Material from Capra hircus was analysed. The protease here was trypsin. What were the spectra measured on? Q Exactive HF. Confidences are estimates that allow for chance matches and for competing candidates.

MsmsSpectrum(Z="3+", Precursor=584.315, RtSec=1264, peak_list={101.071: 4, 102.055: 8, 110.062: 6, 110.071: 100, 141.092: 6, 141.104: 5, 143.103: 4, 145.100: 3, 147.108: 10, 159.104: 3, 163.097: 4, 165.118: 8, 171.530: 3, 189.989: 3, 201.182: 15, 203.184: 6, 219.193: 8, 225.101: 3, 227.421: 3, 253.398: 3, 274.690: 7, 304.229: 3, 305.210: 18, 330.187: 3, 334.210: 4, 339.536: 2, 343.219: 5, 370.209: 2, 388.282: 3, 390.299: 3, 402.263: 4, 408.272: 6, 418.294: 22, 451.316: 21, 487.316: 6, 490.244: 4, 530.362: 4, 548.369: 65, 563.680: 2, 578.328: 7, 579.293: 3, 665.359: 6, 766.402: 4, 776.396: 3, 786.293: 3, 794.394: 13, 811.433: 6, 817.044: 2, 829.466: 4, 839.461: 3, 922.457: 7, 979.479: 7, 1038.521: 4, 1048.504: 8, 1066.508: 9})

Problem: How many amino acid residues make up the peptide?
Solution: The peptide has 10 residues.

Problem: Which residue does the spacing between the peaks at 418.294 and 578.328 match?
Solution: The step is 160.034; cysteine (C) with carbamidomethylation has residue mass 160.031 and matches it.

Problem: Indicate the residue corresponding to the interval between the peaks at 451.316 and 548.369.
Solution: The distance between the peaks is 97.053, which fits the residue mass of proline (P), 97.053.

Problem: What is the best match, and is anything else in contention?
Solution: (+304.21)-LC(+57.02)SEQGSHPK(+304.21) (confidence 99%)

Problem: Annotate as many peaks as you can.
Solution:
  101.07 imm. Q
  102.06 imm. E
  110.07 imm. H
  274.69 y2^2+
  305.21 cleaved tag
  343.22 y3^2+
  390.30 a1
  418.29 b1
  451.32 y1
  530.36 y2-H2O
  548.37 y2
  578.33 b2
  665.36 b3
  766.40 a4
  776.40 b4-H2O
  794.39 b4
  922.46 b5
  979.48 b6
  1038.52 a7
  1048.50 b7-H2O
  1066.51 b7

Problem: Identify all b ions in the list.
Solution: b1, b2, b3, b4, b5, b6 and b7.

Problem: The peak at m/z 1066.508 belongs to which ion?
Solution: The ion b7 accounts for m/z 1066.508: the first 7 residues (LCSEQGS), charge 1+.

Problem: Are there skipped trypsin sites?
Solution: No missed cleavages.

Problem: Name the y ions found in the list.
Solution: y1, y2 and y3.